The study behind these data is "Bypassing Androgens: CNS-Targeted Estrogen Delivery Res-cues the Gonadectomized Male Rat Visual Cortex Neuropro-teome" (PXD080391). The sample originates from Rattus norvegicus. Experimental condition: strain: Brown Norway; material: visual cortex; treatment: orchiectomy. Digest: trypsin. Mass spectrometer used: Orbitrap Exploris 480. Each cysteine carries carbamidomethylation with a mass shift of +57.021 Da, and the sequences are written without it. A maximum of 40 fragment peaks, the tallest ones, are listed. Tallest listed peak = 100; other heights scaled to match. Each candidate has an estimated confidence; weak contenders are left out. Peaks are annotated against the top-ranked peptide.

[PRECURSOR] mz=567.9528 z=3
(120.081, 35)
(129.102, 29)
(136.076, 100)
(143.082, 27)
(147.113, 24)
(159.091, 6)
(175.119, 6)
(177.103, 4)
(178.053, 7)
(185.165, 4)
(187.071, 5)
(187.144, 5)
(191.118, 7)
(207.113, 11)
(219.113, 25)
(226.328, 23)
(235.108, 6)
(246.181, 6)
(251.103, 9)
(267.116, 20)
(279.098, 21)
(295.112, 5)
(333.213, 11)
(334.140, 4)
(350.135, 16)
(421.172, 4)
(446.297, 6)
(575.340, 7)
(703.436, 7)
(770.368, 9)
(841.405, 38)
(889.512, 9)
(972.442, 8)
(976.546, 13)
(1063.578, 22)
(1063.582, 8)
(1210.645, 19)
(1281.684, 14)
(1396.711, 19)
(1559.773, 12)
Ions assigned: 120.081 imm(F) | 129.102 y1-H2O | 136.076 imm(Y) | 143.082 b2 | 147.113 y1 | 159.091 imm(W) | 187.071 int DA | 191.118 int AF-CO | 207.113 int AY-CO | 219.113 int AF | 235.108 int AY | 246.181 y2 | 251.103 int YD-CO | 279.098 int YD | 333.213 y3 | 334.140 int DAF | 350.135 int AYD | 421.172 b4 | 446.297 y4 | 575.340 y5 | 703.436 y6 | 889.512 y7 | 976.546 y8 | 1063.578 y9 | 1210.645 y10 | 1281.684 y11 | 1396.711 y12 | 1559.773 y13
ID: AAYDAFSSWKEISVK
Confidence: very strong, 99%
Modified residues: none; Formula: C79H116N18O24; Cleavages seen: 13 of 14